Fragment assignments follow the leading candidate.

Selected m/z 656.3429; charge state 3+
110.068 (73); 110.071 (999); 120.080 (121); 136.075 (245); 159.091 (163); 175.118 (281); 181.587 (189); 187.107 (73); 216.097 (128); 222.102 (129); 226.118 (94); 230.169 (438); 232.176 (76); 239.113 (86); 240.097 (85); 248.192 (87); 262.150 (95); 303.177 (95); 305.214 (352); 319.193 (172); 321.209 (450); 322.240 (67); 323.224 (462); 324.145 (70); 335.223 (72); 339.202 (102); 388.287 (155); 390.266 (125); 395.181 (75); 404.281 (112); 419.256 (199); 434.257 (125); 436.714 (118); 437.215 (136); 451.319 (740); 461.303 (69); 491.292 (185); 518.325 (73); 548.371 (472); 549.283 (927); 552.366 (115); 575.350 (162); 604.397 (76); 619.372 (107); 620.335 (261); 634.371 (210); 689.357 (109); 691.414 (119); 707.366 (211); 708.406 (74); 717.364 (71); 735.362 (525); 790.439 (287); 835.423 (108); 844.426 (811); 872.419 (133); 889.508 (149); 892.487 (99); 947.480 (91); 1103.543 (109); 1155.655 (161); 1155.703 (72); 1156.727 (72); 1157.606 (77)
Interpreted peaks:
175.118 y1
262.150 y2
575.350 y5
790.439 y7
889.508 y8
491.292 b1
620.335 b2
707.366 b3
835.423 b4
689.357 b3-H2O
159.091 imm W
305.214 tag ion
Peptide call: (tmtpro)-WESQQDVSQTLVSR [secure, 99%]
Mods: a TMTpro tag on the N-terminus
Molecular formula: C78[13C]7H136N22[15N]2O29
Precursor error: -0.6 ppm
Matched intensity: 18%
Cleavages seen: 9 of 13
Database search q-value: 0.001
Protein match: Kinesin family member 13B (Kif13b, A0A286YCV9)
Location: 1407-1420
Taxon: Mus musculus
Neutral mass: 1966.007 Da

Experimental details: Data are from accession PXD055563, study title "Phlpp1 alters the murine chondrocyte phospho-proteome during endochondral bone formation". The sample comes from Mus musculus. Sample details: material: chondrocytes; extract: total protein (unenriched); fraction: 11. Digestion protease: trypsin. Instrument: Orbitrap Fusion Lumos.